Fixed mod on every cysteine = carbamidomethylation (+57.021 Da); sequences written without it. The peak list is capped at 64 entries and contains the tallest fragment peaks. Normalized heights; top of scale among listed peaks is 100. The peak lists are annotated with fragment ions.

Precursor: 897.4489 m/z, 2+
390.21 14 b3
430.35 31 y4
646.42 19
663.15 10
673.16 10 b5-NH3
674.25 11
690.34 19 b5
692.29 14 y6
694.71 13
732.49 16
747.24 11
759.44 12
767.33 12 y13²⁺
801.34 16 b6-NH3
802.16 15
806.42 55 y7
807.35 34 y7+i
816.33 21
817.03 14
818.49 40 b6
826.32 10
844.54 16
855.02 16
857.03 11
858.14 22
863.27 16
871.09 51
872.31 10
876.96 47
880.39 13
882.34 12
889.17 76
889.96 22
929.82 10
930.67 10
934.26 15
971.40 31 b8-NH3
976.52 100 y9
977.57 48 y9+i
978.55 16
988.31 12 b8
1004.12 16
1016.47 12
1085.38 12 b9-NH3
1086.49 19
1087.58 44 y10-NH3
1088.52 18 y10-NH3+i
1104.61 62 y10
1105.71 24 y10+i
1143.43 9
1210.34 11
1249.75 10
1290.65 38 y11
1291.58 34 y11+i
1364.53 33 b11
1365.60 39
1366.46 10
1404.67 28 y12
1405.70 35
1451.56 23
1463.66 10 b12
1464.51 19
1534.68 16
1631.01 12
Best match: YPENWQGLNFDVLAK
Chance of being right: 99%
Runners-up: none in contention
Formula: C84H120N20O24
Explained intensity: 50%
Bond coverage: 9 of 14
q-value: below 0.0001
Precursor neutral mass: 1792.883 Da

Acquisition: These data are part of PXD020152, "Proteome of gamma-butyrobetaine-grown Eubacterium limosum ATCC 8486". Biological source: Eubacterium limosum. The sample: strain: ATCC 8486; genome: CP019962.1; material: cells; treatment: gamma-butyrobetaine as growth substrate; dose: 50 mM; medium: defined anaerobic low salt medium. Protease used: trypsin. Mass spectrometer: Orbitrap Fusion. Expect fragment mass errors of up to 0.5 m/z.